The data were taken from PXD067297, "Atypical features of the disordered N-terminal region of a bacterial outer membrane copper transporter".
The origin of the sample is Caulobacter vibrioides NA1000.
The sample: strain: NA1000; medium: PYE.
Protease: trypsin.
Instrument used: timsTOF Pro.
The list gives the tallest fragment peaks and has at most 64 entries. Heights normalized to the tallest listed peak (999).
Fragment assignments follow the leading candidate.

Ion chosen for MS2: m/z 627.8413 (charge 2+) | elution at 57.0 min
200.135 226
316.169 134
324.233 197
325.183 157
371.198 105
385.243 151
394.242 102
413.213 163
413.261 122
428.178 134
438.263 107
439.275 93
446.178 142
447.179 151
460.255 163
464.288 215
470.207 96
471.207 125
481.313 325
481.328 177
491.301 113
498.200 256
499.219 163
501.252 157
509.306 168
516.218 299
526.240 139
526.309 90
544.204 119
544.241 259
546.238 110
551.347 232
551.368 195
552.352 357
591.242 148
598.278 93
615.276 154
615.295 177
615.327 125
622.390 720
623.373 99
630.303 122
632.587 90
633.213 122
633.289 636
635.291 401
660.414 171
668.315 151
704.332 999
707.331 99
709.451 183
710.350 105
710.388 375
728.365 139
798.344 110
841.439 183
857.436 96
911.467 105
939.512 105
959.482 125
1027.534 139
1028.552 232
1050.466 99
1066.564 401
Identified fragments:
633.289: y_6
704.332: y_7 +A
1027.534: y_10 +PLL
325.183: b_4
438.263: b_5 +L
551.347: b_6 +L
622.390: b_7 +A
1066.564: b_11
615.276: y_6-H2O
200.135: a_3
544.241: int(PMSEV)
Sequences that fit:
#1 GGLPLLAPMSEVA (secure, 99%)
Modifications: none
Formula: C56H95N13O17S
Precursor error: -0.7 ppm
Intensity explained: 32%
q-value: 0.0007
Source protein: Alanine dehydrogenase (CCNA_03689, A0A0H3CC84)
Taxon: Caulobacter vibrioides